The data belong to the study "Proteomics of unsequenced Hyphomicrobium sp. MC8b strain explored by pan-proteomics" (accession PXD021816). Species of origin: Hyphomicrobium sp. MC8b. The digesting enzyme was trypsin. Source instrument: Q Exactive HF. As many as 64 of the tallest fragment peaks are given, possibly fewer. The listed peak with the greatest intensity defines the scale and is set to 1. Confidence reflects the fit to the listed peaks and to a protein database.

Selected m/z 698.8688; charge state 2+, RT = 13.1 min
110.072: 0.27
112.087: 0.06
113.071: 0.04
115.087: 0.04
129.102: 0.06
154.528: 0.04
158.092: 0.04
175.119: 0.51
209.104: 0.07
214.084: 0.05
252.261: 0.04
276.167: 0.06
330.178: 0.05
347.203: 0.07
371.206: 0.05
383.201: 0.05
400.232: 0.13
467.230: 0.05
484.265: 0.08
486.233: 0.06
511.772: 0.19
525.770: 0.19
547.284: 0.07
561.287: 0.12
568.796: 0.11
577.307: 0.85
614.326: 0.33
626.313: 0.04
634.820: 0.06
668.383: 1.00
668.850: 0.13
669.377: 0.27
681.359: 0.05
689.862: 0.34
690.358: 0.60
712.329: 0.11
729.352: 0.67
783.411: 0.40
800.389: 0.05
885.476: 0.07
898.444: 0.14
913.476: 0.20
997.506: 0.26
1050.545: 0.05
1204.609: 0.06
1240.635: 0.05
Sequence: KDRVDDALHATR (99%)
Modifications: none
Formula: C57H97N21O20
Calculated monoisotopic mass: 1395.7219 Da
Mass error: +0.8 ppm
Bonds covered: 11 of 11
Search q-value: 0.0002
Precursor neutral mass: 1395.723 Da
Fragment annotation:
- 175.119: y1+
- 276.167: y2+
- 347.203: y3+
- 484.265: y4+
- 668.383: y6+
- 783.411: y7+
- 898.444: y8+
- 997.506: y9+
- 577.307: y10++
- 634.820: y11++
- 400.232: b3+
- 614.326: b5+
- 729.352: b6+
- 800.389: b7+
- 913.476: b8+
- 525.770: b9++
- 561.287: b10++
- 158.092: y1-NH3+
- 330.178: y3-NH3+
- 568.796: y10-NH3++
- 626.313: y11-NH3++
- 383.201: b3-NH3+
- 712.329: b6-NH3+
- 1204.609: b11-H2O+
- 885.476: a8+
- 689.862: p-H2O++
- 690.358: p-NH3++
- 209.104: int HA
- 371.206: int DRV
- 486.233: int DRVD
- 110.072: immonium H
- 112.087: immonium R-NH3